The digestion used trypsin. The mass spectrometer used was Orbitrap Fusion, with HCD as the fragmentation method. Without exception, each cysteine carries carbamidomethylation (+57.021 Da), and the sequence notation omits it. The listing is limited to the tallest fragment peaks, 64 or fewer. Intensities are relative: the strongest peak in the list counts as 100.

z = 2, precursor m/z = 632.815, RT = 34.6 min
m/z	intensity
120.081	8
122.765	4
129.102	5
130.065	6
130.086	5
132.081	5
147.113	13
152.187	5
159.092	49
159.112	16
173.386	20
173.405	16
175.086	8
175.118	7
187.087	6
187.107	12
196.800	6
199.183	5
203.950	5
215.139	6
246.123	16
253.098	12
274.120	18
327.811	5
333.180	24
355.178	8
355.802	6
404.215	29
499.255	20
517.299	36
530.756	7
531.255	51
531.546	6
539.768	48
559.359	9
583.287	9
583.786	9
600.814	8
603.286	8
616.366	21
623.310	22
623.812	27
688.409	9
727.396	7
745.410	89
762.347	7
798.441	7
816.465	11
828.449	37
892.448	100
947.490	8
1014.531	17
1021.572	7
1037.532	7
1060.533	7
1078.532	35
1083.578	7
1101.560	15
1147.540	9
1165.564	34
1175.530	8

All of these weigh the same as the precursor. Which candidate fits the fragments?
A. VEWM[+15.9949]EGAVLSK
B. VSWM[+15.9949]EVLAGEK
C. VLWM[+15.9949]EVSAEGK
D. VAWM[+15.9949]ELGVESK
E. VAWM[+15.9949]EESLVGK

The answer is VSWM[+15.9949]EVLAGEK, option B. How many b and y ions does each candidate match? 3 for A, 12 for B, 6 for C, 3 for D and 3 for E.

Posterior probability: 99%
Explained peaks: 129.102 y1-H2O, 130.086 y1-NH3, 147.113 y1, 159.092 imm. W, 159.112 a2, 187.107 b2, 246.123 SW-CO internal, 274.120 SW internal, 333.180 y3, 355.178 b3-H2O, 404.215 y4, 517.299 y5, 530.756 y9-H2O²⁺, 531.255 y9-NH3²⁺, 539.768 y9²⁺, 583.287 y10²⁺, 583.786 y10²⁺ M+1, 600.814 precursor-CH4SO²⁺, 616.366 y6, 623.812 precursor-H2O²⁺, 727.396 y7-H2O, 745.410 y7, 828.449 y8-CH4SO, 892.448 y8, 1014.531 y9-CH4SO, 1060.533 y9-H2O, 1078.532 y9, 1101.560 y10-CH4SO, 1147.540 y10-H2O, 1165.564 y10